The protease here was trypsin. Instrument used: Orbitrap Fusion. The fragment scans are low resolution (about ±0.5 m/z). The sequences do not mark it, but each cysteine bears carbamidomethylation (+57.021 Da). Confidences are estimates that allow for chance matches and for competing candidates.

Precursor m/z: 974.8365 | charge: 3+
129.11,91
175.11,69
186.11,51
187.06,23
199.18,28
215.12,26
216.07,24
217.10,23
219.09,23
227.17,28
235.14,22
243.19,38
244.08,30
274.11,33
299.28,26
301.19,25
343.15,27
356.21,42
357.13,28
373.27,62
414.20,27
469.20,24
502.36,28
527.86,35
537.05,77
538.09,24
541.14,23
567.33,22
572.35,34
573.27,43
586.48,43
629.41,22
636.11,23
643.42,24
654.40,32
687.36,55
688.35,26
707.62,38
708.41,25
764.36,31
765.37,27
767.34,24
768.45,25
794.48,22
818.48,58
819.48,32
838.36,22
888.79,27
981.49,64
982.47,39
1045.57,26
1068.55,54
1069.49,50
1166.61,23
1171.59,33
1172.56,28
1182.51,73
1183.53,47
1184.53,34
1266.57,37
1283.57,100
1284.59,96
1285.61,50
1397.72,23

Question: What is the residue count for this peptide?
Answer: The peptide is 26 residues long.

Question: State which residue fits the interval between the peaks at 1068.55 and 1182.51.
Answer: Spacing 113.96 -> asparagine (N), residue mass 114.04.

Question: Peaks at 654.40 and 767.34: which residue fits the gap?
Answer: gap=112.94; residue=leucine or isoleucine (L/I); residue mass=113.08

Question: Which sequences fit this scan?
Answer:
1. LGKPEELASM[Oxidation]VIELITNSYMNAEVVR (very strong)

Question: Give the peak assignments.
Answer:
175.11	y1
274.11	y2
299.28	b3
373.27	y3
502.36	y4
537.05	b10++
573.27	y5
586.48	b11++
654.40	b6
687.36	y6
688.35	y6 iso1
707.62	b13++
764.36	b14++
767.34	b7
818.48	y7
819.48	y7 iso1
838.36	b8
981.49	y8
982.47	y8 iso1
1068.55	y9
1166.61	b21-H2O++
1171.59	b11
1172.56	b11 iso1
1182.51	y10
1183.53	y10 iso1
1283.57	y11